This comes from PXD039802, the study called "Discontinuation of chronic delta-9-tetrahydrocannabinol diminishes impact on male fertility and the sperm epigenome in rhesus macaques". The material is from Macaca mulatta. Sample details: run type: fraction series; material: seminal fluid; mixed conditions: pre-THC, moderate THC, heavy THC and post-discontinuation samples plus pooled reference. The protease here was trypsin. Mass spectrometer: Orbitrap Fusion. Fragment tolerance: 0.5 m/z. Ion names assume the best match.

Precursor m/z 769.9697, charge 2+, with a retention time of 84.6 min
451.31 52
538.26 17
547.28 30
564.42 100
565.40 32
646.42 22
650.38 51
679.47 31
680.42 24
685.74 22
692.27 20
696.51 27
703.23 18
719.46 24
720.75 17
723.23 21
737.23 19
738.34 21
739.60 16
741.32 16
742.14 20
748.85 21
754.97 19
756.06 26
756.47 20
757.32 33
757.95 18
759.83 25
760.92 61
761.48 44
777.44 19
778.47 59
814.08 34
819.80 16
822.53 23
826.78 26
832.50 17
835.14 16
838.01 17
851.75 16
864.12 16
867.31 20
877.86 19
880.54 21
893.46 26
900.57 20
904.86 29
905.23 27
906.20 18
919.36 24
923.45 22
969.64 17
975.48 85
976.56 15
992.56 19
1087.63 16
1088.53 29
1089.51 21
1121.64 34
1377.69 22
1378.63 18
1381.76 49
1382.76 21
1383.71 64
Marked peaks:
y1 451.31
b2 547.28
y2 564.42
y2 iso1 565.40
b3 646.42
y3 679.47
parent-H2O 2+ 760.92
y4 778.47
a5 832.50
y5 893.46
b6 975.48
b6 iso1 976.56
y6 992.56
b7 1088.53
b7 iso1 1089.51
y7 1121.64
Possible identities:
1. [+304.2071]-LEVDVDIK[+304.2071] (0.99)
Molecular formula: C57[13C]14H121N11[15N]4O21; Theoretical neutral mass: 1537.9213 Da; Observed mass: 1537.925 Da; Stretches of unproven order: none